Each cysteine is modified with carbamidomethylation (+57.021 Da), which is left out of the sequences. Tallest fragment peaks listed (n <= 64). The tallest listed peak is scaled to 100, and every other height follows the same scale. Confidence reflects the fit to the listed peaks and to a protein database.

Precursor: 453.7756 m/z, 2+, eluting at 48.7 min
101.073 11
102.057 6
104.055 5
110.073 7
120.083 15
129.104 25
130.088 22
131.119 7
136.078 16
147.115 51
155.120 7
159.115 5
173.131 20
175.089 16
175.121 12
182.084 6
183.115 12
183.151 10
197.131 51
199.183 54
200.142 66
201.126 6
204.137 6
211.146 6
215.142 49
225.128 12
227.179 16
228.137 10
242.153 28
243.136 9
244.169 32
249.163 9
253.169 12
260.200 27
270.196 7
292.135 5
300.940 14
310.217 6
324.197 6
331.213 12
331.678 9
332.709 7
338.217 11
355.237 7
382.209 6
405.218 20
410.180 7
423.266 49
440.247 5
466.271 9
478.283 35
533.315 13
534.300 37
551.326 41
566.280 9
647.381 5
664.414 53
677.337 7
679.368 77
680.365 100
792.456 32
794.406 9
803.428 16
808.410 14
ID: ELLQYLK, 99%
Modifications: none
Monoisotopic mass: 905.5222 Da
Intensity explained: 37%
Measured neutral mass: 905.537 Da
Order not shown by the fragments: E1-L2
Peak labels:
- 147.115: y1 +K
- 260.200: y2 +L
- 423.266: y3 +Y
- 551.326: y4 +Q
- 664.414: y5 +L
- 332.709: y5++
- 243.136: b2 +EL
- 129.104: y1-H2O
- 130.088: y1-NH3
- 533.315: y4-H2O
- 534.300: y4-NH3
- 647.381: y5-NH3
- 324.197: y5-NH3++
- 225.128: b2-H2O
- 466.271: b4-H2O
- 102.057: a1
- 215.142: a2
- 355.237: int LLQ
- 405.218: int LQY
- 101.073: immonium Q
- 136.078: immonium Y

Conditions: Conditions of this sample: material: bacterial cells; medium: meat simulation medium; time: exponential growth phase. The peptides result from digestion with trypsin. MS2 spectra: HCD, acquired on Q Exactive HF-X.